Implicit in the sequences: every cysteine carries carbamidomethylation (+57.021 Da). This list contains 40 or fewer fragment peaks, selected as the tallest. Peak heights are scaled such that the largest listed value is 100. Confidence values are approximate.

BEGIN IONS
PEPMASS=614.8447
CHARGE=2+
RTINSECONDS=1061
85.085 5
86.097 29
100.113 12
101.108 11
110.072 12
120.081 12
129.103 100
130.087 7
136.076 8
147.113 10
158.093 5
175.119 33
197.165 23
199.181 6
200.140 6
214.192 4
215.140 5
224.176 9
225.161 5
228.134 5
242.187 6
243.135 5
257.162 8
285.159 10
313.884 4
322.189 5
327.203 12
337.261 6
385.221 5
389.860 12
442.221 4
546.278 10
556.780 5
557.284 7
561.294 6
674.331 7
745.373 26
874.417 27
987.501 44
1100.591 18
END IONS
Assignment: KLLEAQSHFR [confident]
Elemental formula: C55H89N17O15
Share of listed intensity explained: 53%
From protein: Spectrin alpha chain, non-erythrocytic 1 (SPTAN1, Q13813)
Measured neutral mass: 1227.675 Da
Order not fixed by the main ion series: S7-H8
Annotation: 86.097 is imm. L/I, 101.108 is a1, 110.072 is imm. H, 120.081 is imm. F, 158.093 is y1-NH3, 175.119 is y1, 214.192 is a2, 215.140 is internal LE-CO, 224.176 is b2-H2O, 225.161 is b2-NH3, 242.187 is b2, 243.135 is internal LE, 322.189 is y2, 337.261 is b3-H2O, 442.221 is y3-NH3, 546.278 is y4, 674.331 is y5, 745.373 is y6, 874.417 is y7, 987.501 is y8, 1100.591 is y9

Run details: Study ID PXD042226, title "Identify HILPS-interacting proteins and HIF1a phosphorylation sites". The biological source of the sample is Homo sapiens. The protein sample was treated with trypsin for digestion. Peptides were fragmented with HCD and the spectra were recorded on Q Exactive.